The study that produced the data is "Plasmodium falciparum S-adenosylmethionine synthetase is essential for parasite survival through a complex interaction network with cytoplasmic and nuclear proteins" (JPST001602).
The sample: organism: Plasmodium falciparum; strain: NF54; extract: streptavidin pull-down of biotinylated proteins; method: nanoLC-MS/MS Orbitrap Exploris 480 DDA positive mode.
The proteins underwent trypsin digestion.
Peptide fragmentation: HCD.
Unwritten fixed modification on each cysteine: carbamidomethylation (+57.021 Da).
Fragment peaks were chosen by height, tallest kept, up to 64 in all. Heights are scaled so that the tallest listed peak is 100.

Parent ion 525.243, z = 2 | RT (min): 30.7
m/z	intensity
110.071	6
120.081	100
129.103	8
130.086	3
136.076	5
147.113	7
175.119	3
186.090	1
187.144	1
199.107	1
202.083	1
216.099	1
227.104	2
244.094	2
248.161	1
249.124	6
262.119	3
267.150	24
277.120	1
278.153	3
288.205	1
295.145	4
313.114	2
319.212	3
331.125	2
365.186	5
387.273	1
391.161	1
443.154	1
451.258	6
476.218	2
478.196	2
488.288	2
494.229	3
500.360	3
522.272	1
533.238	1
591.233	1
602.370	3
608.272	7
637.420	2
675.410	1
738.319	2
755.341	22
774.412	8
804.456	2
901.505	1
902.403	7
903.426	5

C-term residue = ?
Lysine (K).

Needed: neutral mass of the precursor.
1048.471 Da, calculated as (m/z − 1.00728) × 2.

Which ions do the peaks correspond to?
120.081 -> F immonium | 129.103 -> y1-H2O | 130.086 -> y1-NH3 | 147.113 -> y1 | 216.099 -> internal NE-CO | 244.094 -> internal NE | 262.119 -> internal FN | 267.150 -> a2 | 278.153 -> y2 | 295.145 -> b2 | 313.114 -> internal NES-H2O | 331.125 -> internal NES | 365.186 -> y3 | 391.161 -> internal FNE | 476.218 -> y4-H2O | 478.196 -> internal FNES | 494.229 -> y4 | 608.272 -> y5 | 738.319 -> y6-NH3 | 755.341 -> y6 | 902.403 -> y7

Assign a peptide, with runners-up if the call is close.
FFFNESMK
How sure: 0.99

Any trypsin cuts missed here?
There are none.

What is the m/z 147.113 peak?
The peak at m/z 147.113 is assigned to y1, which represents the last residue (K), charge 1+.

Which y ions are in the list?
y1, y2, y3, y4, y5, y6 and y7.